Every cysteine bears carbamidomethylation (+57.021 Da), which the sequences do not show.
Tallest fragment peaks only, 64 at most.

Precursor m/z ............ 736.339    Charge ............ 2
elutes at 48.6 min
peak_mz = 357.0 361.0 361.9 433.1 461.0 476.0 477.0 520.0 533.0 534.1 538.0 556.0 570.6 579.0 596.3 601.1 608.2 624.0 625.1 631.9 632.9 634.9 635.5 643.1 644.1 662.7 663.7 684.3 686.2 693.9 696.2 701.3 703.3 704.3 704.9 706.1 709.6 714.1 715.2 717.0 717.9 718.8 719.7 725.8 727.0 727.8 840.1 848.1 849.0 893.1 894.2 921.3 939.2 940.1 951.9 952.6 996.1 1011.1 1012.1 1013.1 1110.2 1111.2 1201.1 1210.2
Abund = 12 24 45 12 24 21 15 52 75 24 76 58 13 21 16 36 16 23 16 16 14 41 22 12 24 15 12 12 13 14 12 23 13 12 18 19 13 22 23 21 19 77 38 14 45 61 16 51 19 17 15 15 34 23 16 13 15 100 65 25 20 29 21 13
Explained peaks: y_3 361.0, y_4 476.0, y_5 533.0, y_6 631.9, y_8 848.1, y_9 1011.1, y_10 1110.2, y_10(2+) 556.0, y_12(2+) 662.7, b_3 361.9, b_4 461.0, b_5 624.0, b_7 840.1, b_8 939.2, b_9 996.1, b_10 1111.2, b_8-H2O 921.3, a_4 433.1, precursor-H2O(2+) 727.0, y_5+i 534.1, y_8+i 849.0, b_8+i 940.1, y_9+i 1012.1
Suggested sequence: FDVVYDTVGDGER [very high]
PTMs: none
Molecular formula: C64H94N16O24
Matched intensity: 45%
Bond coverage: 8 of 12
Measured neutral mass: 1470.663 Da
Order not shown by the fragments: D2-V3, D6-T7, G11-R13

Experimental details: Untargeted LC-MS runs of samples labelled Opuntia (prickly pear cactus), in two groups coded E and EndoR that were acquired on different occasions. Peptides were generated by digestion with trypsin. Acquired with CID fragmentation. Fragment m/z values are accurate only to about 0.5.